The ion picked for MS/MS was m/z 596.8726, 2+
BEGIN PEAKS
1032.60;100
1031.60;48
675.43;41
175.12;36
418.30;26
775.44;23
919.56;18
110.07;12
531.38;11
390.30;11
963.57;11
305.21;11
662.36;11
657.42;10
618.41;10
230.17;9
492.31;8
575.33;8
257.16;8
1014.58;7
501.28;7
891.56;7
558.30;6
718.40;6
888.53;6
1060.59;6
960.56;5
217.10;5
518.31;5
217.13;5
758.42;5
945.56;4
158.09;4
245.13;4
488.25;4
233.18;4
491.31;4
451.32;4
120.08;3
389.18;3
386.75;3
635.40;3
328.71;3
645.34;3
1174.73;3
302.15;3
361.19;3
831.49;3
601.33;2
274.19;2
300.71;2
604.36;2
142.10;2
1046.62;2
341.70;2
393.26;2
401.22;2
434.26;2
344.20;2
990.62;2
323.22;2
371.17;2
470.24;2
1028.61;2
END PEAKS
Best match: (tmtpro)-ILSGPFVR
Confidence: high
Monoisotopic mass: 1191.7300 Da
Precursor error: +0.5 ppm
Share of listed intensity explained: 50%
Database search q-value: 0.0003
Residues the ladder does not order: P5-F6
Fragment assignments: imm(F) = 120.08, y1-NH3+ = 158.09, y1+ = 175.12, int. PF-CO = 217.13, int. PF = 245.13, y2-NH3+ = 257.16, y2+ = 274.19, int. GPF = 302.15, intact tag = 305.21, int. PFV = 344.20, int. SGPF = 389.18, a1+ = 390.30, int. GPFV = 401.22, b1+ = 418.30, y4-NH3+ = 501.28, y4+ = 518.31, b2+ = 531.38, y5-NH3+ = 558.30, y5+ = 575.33, b3+ = 618.41, y6-NH3+ = 645.34, b4-H2O+ = 657.42, y6+ = 662.36, b4+ = 675.43, y7-NH3+ = 758.42, y7+ = 775.44, a6+ = 891.56, b6+ = 919.56

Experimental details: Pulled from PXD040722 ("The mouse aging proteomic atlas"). Taxon: Mus musculus. The sample: strain: C57BL/6J; genotype: wild type; mixed in run: ages 6, 15, 24 and 30 months. Enzymatic digestion was performed using trypsin. Instrument used: Orbitrap Fusion Lumos.